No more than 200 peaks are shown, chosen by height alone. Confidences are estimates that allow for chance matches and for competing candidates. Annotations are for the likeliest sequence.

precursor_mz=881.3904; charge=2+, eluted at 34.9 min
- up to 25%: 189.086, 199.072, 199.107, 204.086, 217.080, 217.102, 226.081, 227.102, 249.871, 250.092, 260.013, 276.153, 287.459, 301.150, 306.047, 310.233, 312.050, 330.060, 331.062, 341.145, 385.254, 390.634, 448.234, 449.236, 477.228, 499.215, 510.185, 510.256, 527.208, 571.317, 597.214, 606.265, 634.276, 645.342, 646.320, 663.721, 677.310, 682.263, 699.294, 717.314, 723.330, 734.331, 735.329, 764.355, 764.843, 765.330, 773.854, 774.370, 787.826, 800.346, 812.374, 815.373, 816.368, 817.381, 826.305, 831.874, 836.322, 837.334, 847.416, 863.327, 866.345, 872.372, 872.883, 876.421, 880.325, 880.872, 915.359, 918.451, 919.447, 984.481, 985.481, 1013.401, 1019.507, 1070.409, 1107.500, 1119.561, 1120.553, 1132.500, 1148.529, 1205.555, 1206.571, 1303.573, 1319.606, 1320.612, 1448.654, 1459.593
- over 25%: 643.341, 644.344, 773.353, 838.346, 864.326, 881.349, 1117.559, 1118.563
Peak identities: y(2) = 276.153, y(4) = 477.228, y(5) = 606.265, y(6) = 677.310, y(7) = 734.331, y(8) = 847.416, y(9) = 918.451, y(10) = 1019.507, y(10)++ = 510.256, y(11) = 1148.529, y(12) = 1205.555, y(13) = 1319.606, y(14) = 1448.654, y(15)++ = 773.353, b(2) = 217.080, b(9) = 915.359, y(7)-NH3 = 717.314, y(15)-H2O++ = 764.355, y(15)-NH3++ = 764.843, y(16)-NH3++ = 815.373, b(2)-H2O = 199.072, b(6)-NH3 = 597.214, b(8)-H2O = 826.305, a(2) = 189.086, precursor-H2O++ = 872.372, precursor-NH3++ = 872.883, internal-PEN = 341.145, internal-PENGE = 527.208, y(7) iso1 = 735.329, y(15)++ iso1 = 773.854, y(9) iso1 = 919.447, y(13) iso1 = 1320.612
Candidates, best first: {"DTPENGETAIGAENSEK": 0.99}
Formula: C70H112N20O33 | Theoretical neutral mass: 1760.7701 Da | Error: -2.2 ppm | Matched intensity: 25% | Bonds covered: 13 of 16 | Organism: Homo sapiens | Observed mass: 1760.766 Da | Residues the ladder does not order: D1-T2, N14-S15, E16-K17

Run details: The sample was obtained from Homo sapiens. Sample details: run type: fraction series; material: cell lysate tryptic digest; method: 2D SCX-RP UHPLC-MS/MS, short gradients; fraction: SCX flow-through. Cleaved with trypsin. Which fragmentation method? HCD.